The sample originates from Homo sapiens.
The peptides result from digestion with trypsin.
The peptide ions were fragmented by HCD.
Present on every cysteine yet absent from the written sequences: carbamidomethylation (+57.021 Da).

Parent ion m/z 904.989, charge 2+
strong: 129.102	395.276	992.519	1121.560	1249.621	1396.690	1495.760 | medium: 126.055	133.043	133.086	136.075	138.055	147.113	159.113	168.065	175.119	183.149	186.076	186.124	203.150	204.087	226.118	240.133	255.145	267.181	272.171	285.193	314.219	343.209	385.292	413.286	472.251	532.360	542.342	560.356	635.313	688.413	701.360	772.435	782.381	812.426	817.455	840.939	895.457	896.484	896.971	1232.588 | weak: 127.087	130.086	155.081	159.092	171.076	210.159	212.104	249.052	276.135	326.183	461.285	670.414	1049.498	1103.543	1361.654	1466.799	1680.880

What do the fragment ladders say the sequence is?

Neutral mass 1807.963 Da (precursor m/z 904.989, 2+).

From a start of water plus a proton (19.018), the y ions read from the C-terminal end:
y1 175.119: +156.101 = R
y2 272.171: +97.052 = P
y3 343.209: +71.038 = A
y4 472.251: +129.042 = E
y5 635.313: +163.062 = Y
y6 782.381: +147.068 = F
y8 992.519: +210.138 = tentatively L/I + P, order unknown
y9 1121.560: +129.041 = E
y10 1249.621: +128.061 = Q
y11 1396.690: +147.069 = F
y12 1495.760: +99.070 = V
y14 1680.880: +185.120 = tentatively G + K, order unknown
Interval from the last y ion to the full peptide (MH+): 128.09 = K

b series, N-terminal end first, starting from the mass of a proton (1.007):
b2 186.124: +185.117 = tentatively G + K, order unknown
b3 314.219: +128.095 = K
b4 413.286: +99.067 = V
b5 560.356: +147.070 = F
b6 688.413: +128.057 = Q
b7 817.455: +129.042 = E

The complement of y 1680.880 lies 57.03 from b 186.124: G

These steps get as far as KGKVFQE<gap 210.138>FYEAPR, leaving the gaps open.

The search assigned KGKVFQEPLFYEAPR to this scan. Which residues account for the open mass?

- PL: calculated 210.137, observed 210.138
Whole peptide: calculated 1807.962 Da, measured 1807.963.

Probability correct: 99%
Matched peaks:
136.075	imm. Y
175.119	y1
186.124	b2
255.145	y2-NH3
272.171	y2
276.135	int. FQ
285.193	int. GKV
314.219	b3
326.183	y3-NH3
343.209	y3
385.292	a4
395.276	b4-H2O
413.286	b4
472.251	y4
532.360	a5
542.342	b5-H2O
560.356	b5
635.313	y5
688.413	b6
782.381	y6
812.426	y13^2
817.455	b7
840.939	y14^2
992.519	y8
1103.543	y9-H2O
1121.560	y9
1232.588	y10-NH3
1249.621	y10
1396.690	y11
1495.760	y12
1680.880	y14